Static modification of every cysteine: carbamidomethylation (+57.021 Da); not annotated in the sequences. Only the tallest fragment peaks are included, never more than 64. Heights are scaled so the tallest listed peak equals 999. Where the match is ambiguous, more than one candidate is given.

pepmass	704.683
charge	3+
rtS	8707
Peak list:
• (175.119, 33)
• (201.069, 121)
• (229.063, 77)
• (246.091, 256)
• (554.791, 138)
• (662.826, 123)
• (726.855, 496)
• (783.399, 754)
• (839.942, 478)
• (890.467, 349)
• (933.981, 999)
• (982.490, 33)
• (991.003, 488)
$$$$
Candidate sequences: {"MNSTLIQTDRFALSETER": "99%"}
Modifications: none | Calculated mass: 2111.0317 Da | Share of listed intensity explained: 97% | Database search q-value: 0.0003 | Taxon: Pseudomonas putida | Stretches of unproven order: T8-D9, R10-E17
Fragment assignments: 175.12: y1, 554.79: y9 2+, 662.83: y11 2+, 726.86: y12 2+, 783.40: y13 2+, 839.94: y14 2+, 890.47: y15 2+, 933.98: y16 2+, 991.00: y17 2+, 246.09: b2, 982.49: y17-NH3 2+, 229.06: b2-NH3

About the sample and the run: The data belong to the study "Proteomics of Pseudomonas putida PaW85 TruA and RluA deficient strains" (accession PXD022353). The specimen is from Pseudomonas putida KT2440. Conditions of this sample: strain: PaW85 (KT2440 isogenic); material: whole cells; genotype: rluA deletion; medium: M9 glucose + casamino acids; time: mid-log phase. Proteolytic enzyme: trypsin. Mass spectrometer used: LTQ Orbitrap XL.